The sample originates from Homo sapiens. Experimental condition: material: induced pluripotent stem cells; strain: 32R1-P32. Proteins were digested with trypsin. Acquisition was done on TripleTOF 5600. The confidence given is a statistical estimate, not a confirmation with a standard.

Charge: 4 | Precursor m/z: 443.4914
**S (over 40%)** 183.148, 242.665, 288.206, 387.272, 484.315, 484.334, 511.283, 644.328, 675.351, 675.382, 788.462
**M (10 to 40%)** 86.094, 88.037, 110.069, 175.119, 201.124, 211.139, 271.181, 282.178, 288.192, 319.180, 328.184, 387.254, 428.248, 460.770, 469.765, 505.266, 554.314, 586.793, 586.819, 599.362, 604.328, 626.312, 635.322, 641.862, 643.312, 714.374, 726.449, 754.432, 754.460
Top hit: RIFHTVTTTDDPVIR [high, 99%]
Modifications: none
Monoisotopic mass: 1769.9424 Da
Precursor error: -3.3 ppm
Share of listed intensity explained: 47%
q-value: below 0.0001
Protein match: Eukaryotic translation initiation factor 3 subunit D (EIF3D, O15371)
Location: 222-236
Stretches of unproven order: R1-H4
Peak identities:
86.094 → imm(L/I)
110.069 → imm(H)
175.119 → y1+
201.124 → TV internal
242.665 → y4++
271.181 → y2-NH3+
288.206 → y2+
319.180 → b5-H2O++
328.184 → b5++
387.272 → y3+
428.248 → b7++
469.765 → b8-H2O++
484.315 → y4+
554.314 → b4+
599.362 → y5+
635.322 → b11-H2O++
644.328 → b11++
714.374 → y6+
754.432 → b6+